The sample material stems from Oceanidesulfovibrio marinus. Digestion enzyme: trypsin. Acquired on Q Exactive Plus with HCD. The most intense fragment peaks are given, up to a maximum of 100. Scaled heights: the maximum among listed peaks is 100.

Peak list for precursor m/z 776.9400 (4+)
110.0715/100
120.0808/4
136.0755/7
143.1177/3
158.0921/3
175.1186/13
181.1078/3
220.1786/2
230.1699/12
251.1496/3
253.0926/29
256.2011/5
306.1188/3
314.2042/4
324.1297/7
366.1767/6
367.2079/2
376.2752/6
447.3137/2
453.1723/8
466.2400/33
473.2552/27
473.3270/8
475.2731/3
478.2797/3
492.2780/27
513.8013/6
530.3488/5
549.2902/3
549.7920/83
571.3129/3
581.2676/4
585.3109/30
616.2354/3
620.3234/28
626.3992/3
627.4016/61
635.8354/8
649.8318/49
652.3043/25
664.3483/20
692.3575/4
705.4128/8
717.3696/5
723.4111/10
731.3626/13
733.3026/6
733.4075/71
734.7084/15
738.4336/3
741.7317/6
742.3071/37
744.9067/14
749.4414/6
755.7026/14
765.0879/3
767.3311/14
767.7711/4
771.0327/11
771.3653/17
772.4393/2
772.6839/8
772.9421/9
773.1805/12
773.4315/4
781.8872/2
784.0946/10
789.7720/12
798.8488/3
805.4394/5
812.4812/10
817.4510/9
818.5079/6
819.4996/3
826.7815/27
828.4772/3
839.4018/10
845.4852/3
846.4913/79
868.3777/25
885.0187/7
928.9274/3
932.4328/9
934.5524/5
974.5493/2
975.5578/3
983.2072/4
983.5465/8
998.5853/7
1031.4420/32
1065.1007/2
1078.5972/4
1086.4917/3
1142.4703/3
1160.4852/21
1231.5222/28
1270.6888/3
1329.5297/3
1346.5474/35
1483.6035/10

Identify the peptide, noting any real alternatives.
[TMT6plex]-NFSNLPGEK[TMT6plex]PLLVQC[Carbamidomethyl]HGQPGPK[TMT6plex]
Estimated confidence: 0.99
Other contenders: none

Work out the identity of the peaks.
110.0715: immonium H, 120.0808: immonium F, 230.1699: intact tag, 314.2042: y4(2+), 376.2752: y1, 473.3270: y2, 475.2731: y7(2+), 530.3488: y3, 627.4016: y4, 692.3575: b4, 723.4111: b9(2+), 738.4336: y5-NH3, 765.0879: b16(3+), 772.4393: precursor-H2O(4+), 772.6839: precursor-NH3(4+), 784.0946: b17(3+), 805.4394: b5, 812.4812: y6, 826.7815: b18(3+), 828.4772: b11(2+), 885.0187: b12(2+), 934.5524: b13(2+), 998.5853: b14(2+), 1065.1007: y15-NH3(2+), 1078.5972: b15(2+)
Probable second peptide in the scan: [TMT6plex]-GADFLIHDAEYTDADYQR, charge 3, m/z 777.04; its peaks: 175.1186: y1, 466.2400: y3, 473.2552: b3, 581.2676: y4, 620.3234: b4, 652.3043: y5, 733.4075: b5, 767.3311: y6, 846.4913: b6, 868.3777: y7, 983.5465: b7, 1031.4420: y8, 1160.4852: y9, 1231.5222: y10, 1346.5474: y11, 1483.6035: y12